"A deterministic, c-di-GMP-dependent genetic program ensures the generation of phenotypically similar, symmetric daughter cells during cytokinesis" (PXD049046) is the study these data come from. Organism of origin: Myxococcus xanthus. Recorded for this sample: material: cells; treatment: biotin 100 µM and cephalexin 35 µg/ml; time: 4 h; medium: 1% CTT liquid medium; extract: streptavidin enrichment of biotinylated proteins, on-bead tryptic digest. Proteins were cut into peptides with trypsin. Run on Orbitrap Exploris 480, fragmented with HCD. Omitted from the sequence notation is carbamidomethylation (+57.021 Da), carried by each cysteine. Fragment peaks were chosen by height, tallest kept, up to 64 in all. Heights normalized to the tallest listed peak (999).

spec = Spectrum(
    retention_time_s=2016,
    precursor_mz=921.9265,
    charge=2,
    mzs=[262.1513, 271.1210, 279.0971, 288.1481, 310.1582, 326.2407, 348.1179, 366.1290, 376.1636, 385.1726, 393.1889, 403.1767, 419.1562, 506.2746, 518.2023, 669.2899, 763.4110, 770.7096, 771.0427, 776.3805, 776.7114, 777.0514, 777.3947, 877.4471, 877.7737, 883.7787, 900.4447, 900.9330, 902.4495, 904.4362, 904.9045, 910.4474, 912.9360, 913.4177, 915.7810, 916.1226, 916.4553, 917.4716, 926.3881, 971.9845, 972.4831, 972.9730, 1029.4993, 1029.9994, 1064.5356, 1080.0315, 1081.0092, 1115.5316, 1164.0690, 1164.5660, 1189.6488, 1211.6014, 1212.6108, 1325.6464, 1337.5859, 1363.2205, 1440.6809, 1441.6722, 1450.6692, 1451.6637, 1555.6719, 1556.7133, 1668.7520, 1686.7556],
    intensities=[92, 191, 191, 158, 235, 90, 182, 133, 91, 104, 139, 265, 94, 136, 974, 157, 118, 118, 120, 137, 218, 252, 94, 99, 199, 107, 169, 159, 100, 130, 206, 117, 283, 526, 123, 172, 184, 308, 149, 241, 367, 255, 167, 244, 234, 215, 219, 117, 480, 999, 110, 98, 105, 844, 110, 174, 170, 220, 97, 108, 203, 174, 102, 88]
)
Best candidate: MRDDNFFGK[Biotin]LMSR - good
Mods: biotinylation on K9; Precursor error: +0.5 ppm; Bonds covered: 10 of 12; Residues the ladder does not order: M1-R2, G8-K9
Ion assignments:
262.1513 y2
393.1889 y3
506.2746 y4
917.4716 y6
1064.5356 y7
1211.6014 y8
1325.6464 y9
1440.6809 y10
288.1481 b2
403.1767 b3
518.2023 b4
926.3881 b7
1337.5859 b9
669.2899 b9++
1450.6692 b10
1668.7520 b12
376.1636 y3-NH3
900.4447 y6-NH3
271.1210 b2-NH3
385.1726 b3-H2O
912.9360 parent-H2O++
913.4177 parent-NH3++
1212.6108 y8 M+1
1441.6722 y10 M+1
1451.6637 b10 M+1